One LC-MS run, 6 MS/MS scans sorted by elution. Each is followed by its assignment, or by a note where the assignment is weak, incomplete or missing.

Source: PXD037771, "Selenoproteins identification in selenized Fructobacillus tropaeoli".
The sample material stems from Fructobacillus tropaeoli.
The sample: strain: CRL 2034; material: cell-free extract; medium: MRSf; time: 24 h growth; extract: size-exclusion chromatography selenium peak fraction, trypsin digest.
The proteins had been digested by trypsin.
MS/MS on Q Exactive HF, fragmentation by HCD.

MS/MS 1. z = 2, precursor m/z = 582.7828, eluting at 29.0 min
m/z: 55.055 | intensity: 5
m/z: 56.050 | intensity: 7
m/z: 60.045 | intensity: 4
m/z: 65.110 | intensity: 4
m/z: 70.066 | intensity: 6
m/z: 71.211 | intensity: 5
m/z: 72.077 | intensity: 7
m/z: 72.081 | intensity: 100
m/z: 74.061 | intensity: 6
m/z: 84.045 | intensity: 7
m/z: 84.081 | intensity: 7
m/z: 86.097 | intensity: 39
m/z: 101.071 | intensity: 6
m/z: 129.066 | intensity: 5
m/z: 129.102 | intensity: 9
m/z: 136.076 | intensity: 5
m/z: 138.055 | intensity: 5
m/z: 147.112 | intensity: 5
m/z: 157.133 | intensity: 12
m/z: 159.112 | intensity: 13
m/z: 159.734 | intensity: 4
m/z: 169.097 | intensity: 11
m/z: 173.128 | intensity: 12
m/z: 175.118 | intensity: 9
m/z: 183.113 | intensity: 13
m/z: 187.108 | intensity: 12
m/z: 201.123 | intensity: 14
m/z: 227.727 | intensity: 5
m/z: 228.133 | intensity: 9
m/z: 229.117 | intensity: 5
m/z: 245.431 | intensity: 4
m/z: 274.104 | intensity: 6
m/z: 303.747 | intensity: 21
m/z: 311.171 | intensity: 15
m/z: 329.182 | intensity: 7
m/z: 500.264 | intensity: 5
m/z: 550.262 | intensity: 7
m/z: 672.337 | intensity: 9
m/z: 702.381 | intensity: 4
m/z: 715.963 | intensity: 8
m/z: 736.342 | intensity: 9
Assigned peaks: none made
Putative peptide: no reliable match

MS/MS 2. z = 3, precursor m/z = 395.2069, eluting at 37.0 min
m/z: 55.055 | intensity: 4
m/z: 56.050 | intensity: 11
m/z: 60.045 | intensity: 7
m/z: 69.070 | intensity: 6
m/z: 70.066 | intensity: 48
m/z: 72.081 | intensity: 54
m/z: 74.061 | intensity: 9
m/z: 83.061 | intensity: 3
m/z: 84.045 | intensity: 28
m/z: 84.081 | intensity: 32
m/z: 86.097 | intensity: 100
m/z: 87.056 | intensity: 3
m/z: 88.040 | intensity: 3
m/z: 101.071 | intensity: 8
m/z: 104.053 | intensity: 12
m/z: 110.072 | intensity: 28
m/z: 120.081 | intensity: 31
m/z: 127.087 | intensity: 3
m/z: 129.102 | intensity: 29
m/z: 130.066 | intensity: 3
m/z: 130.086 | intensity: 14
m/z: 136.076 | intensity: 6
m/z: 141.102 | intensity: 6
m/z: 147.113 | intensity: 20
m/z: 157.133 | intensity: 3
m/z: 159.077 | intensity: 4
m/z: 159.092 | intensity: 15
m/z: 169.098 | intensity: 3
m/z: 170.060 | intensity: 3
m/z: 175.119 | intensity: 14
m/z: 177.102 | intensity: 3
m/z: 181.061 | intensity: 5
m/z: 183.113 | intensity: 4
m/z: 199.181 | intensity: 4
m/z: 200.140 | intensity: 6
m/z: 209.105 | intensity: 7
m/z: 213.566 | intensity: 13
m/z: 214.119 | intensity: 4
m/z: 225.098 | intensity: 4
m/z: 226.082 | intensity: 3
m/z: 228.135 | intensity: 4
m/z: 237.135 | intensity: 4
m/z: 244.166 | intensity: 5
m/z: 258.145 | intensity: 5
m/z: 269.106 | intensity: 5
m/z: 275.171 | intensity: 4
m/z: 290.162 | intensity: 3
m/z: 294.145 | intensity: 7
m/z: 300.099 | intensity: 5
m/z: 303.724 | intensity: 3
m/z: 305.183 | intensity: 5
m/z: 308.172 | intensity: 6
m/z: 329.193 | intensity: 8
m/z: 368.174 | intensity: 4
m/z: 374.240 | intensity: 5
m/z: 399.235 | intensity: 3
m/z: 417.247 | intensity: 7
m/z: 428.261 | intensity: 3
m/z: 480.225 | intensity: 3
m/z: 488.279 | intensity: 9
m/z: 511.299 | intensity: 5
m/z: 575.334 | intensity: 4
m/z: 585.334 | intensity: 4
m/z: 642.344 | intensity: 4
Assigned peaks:
Imm-V	72.08
y1++	74.06
Imm-Q-NH3	84.05
Imm-K-NH3	84.08
Imm-L/I	86.10
Imm-N	87.06
a1+	101.07
Imm-M	104.05
Imm-H	110.07
y1-H2O+	129.10
y1-NH3+	130.09
y1+	147.11
Imm-W	159.09
int(NI-CO)	200.14
b2-H2O+	225.10
b2-NH3+	226.08
int(NI)	228.14
int(HV)	237.14
y2-NH3+	258.15
int(MH)	269.11
y2+	275.17
int(MHV)	368.17
y3+	374.24
y4+	511.30
y5+	642.34
Putative peptide: QNIWMHVQK
Confidence: 0.80
Other candidates: anything else (0.20)

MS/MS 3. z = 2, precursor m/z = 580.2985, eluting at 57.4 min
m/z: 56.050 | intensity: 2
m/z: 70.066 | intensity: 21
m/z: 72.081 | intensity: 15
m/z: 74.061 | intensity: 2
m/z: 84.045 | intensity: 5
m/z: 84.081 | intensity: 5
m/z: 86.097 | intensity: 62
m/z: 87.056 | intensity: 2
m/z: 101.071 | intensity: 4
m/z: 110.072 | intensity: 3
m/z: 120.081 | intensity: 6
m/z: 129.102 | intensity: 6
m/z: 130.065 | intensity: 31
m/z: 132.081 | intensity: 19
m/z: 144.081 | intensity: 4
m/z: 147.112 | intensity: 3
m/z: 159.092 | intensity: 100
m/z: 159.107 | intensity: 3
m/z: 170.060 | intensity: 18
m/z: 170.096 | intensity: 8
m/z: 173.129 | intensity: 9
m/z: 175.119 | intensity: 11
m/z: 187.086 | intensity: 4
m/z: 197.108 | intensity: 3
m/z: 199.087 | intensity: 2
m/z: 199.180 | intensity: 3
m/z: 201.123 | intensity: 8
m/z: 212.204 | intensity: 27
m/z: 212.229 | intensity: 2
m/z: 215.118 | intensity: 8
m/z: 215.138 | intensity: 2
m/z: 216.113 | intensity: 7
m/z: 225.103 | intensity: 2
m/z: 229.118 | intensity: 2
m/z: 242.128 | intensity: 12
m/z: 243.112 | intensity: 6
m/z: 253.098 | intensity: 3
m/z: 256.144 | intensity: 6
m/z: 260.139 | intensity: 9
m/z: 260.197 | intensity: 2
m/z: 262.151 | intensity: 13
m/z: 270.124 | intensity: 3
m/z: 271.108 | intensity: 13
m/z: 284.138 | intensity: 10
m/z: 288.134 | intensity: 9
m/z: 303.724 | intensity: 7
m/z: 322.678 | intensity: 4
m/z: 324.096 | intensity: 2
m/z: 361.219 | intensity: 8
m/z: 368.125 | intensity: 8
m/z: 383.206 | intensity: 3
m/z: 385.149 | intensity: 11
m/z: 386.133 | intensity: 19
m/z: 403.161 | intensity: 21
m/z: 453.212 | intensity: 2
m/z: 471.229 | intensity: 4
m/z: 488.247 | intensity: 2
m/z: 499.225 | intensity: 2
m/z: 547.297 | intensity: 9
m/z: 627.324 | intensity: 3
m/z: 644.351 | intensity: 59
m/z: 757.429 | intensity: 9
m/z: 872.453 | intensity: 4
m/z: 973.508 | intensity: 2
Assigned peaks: none made
Putative peptide: no confident match

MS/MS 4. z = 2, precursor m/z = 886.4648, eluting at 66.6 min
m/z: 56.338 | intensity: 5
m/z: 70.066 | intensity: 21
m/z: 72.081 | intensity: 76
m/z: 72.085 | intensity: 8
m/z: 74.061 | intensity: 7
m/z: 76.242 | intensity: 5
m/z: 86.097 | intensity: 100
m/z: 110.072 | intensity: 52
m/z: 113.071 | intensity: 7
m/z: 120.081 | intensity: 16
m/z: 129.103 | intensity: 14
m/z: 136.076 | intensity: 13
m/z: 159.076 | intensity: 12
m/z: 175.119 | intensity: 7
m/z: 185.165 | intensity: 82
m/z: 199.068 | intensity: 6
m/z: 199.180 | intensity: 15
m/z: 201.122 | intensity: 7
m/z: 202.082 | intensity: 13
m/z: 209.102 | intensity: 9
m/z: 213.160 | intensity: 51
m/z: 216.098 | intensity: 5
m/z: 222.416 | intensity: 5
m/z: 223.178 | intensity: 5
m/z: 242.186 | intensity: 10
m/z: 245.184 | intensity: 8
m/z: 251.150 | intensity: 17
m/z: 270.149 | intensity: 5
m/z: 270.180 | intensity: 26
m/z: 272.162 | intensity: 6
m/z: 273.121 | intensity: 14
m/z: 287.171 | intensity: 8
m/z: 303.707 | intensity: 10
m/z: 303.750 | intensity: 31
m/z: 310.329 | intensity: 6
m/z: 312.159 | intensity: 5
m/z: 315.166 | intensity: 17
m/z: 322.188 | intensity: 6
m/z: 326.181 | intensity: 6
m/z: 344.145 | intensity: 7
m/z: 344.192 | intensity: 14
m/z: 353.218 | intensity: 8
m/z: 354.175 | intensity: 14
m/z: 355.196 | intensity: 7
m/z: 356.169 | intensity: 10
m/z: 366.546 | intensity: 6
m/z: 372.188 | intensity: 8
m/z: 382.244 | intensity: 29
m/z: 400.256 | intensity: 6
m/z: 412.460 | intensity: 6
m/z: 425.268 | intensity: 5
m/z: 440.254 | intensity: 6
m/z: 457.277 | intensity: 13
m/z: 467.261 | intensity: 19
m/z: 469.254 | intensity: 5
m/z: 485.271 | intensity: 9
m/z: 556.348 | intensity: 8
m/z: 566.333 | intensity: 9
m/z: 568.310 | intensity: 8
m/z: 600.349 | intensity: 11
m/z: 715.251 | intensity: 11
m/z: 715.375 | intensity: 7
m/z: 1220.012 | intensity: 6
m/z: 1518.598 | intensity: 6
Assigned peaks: none made
Putative peptide: none found

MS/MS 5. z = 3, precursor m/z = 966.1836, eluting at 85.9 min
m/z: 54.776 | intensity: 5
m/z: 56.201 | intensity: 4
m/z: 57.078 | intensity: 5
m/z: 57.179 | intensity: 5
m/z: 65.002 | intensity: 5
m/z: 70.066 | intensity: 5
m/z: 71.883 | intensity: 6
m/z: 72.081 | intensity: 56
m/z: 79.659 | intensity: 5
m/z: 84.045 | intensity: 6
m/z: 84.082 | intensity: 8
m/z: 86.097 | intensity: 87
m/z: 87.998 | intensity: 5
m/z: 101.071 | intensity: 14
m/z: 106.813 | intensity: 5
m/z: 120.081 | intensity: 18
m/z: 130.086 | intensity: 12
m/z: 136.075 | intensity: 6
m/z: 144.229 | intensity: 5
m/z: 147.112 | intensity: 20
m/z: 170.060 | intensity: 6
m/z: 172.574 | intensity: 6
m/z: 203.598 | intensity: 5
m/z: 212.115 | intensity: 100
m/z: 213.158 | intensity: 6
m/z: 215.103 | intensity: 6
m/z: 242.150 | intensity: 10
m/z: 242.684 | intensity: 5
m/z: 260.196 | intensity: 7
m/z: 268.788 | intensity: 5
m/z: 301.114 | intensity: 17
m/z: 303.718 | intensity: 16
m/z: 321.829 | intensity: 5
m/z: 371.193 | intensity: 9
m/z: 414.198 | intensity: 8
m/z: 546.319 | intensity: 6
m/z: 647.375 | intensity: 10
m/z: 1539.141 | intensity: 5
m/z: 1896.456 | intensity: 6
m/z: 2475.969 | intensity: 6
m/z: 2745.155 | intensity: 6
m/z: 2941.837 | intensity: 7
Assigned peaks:
Imm-V	72.08
Imm-E-H2O	84.05
Imm-K-NH3	84.08
Imm-L/I	86.10
Imm-Q	101.07
y1-NH3+	130.09
y1+	147.11
int(IV)	213.16
int(QL)	242.15
y2+	260.20
b3+	301.11
int(LQE)	371.19
b4+	414.20
y5+	546.32
y6+	647.38
Putative peptide: DGQLANLNQAEIVAVLQELTETSQALK
Confidence: 0.60
Other candidates: anything else (0.40)

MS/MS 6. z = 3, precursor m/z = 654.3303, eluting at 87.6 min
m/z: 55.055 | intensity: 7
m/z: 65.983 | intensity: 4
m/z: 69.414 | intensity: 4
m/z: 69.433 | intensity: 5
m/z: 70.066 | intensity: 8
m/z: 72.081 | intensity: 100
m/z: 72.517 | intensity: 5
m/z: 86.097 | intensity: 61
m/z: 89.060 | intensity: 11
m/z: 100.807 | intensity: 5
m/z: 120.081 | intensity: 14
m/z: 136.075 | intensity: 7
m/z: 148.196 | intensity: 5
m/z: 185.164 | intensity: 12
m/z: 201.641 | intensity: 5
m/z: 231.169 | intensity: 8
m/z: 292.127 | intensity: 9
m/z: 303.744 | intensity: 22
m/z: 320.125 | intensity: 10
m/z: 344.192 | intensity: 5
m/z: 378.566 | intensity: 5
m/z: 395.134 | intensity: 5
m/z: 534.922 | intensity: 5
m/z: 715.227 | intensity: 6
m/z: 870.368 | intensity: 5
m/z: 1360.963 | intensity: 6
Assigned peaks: none made
Putative peptide: no confident match